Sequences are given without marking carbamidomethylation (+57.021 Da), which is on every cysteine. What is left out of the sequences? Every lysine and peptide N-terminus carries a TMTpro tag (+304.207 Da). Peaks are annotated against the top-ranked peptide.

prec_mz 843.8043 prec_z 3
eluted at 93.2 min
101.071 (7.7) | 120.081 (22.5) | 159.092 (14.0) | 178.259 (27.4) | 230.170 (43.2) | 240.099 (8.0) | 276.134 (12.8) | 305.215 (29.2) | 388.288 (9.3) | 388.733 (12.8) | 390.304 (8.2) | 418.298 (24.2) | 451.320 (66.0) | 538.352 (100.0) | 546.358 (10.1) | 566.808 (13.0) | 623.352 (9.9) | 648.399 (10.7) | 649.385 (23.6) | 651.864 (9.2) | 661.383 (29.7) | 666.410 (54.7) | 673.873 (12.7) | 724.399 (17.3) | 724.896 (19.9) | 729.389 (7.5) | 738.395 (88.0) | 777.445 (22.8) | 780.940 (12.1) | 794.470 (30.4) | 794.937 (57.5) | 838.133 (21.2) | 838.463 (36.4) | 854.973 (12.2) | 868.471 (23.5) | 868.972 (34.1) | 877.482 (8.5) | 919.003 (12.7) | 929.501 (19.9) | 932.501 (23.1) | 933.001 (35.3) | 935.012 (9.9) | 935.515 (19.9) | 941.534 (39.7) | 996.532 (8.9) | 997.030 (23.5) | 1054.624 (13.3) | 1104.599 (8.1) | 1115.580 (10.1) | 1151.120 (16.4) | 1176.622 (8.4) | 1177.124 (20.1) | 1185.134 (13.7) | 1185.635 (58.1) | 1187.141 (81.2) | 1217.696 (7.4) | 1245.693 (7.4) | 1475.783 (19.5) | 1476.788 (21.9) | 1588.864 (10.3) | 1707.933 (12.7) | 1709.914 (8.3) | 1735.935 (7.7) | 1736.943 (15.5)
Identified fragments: 451.320 y1 +K | 538.352 y2 +S | 666.410 y3 +Q | 794.470 y4 +Q | 941.534 y5 +F | 1054.624 y6 +L | 935.012 y12++ | 418.298 b1 +L | 546.358 b2 +Q | 661.383 b3 +D | 566.808 b6++ +REW | 1245.693 b7 +L | 623.352 b7++ | 673.873 b8++ +T | 1475.783 b9 +E | 738.395 b9++ | 1588.864 b10 +L | 794.937 b10++ | 1735.935 b11 +F | 868.471 b11++ | 932.501 b12++ +Q | 996.532 b13++ +Q | 648.399 y3-H2O | 649.385 y3-NH3 | 777.445 y4-NH3 | 388.733 y4-H2O++ | 929.501 b5-NH3 | 1115.580 b6-NH3 | 729.389 b9-H2O++ | 390.304 a1 | 1217.696 a7 | 1707.933 a11 | 838.133 p-NH3+++ | 276.134 internal-FQ | 101.071 immonium Q | 120.081 immonium F | 159.092 immonium W | 305.215 cleaved tag | 838.463 p-NH3+++ isotope | 868.972 b11++ isotope | 933.001 b12++ isotope | 935.515 y12++ isotope | 1476.788 b9 isotope | 1736.943 b11 isotope
ID: LQDREWLTELFQQSK
How sure: 0.99
Modified residues: only the fixed ones
Calculated mass: 2528.3884 Da
Precursor error: +1.0 ppm
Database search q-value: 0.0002
Protein: Eukaryotic translation initiation factor 4 gamma 2 (Eif4g2, Q62448)
Residues: 683-697
Neutral mass: 2528.391 Da
Residues the ladder does not order: R4-W6

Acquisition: Sample source (organism): Mus musculus. Sample details: material: heart. Protease: trypsin. The peptide ions were fragmented by HCD; the mass spectrometer was Orbitrap Fusion Lumos.